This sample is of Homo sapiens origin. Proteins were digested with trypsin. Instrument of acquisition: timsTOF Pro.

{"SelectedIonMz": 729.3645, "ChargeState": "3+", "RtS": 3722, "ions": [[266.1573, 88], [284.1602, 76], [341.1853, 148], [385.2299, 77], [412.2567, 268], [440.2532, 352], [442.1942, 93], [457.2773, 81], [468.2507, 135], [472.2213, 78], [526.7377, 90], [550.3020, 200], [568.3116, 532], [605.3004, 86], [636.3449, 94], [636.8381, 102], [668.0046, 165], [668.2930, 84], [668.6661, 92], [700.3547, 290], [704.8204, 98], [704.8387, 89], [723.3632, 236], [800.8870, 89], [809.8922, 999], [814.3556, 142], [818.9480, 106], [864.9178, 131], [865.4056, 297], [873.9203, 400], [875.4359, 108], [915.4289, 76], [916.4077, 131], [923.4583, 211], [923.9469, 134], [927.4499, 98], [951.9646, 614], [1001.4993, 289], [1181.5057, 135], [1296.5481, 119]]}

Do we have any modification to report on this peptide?
Yes, this peptide carries propionamide on C15.

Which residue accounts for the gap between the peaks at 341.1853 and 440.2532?
A residue mass of 99.0684, that of valine (V), matches the observed gap of 99.0679.

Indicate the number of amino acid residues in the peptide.
20 amino acid residues.

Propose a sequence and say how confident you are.
1) SPVGVQPILNEHTFC(pam)AGMSK (99%)

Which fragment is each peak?
284.1602  b3
341.1853  b4
412.2567  a5
440.2532  b5
526.7377  y9++
550.3020  b6-H2O
568.3116  b6
636.3449  b12++
668.0046  y18+++
700.3547  y19+++
704.8204  y12++
723.3632  p-H2O+++
800.8870  y14-H2O++
809.8922  y14++
814.3556  y7
864.9178  y15-H2O++
865.4056  y15-NH3++
873.9203  y15++
923.4583  y16++
951.9646  y17++
1001.4993  y18++
1181.5057  y10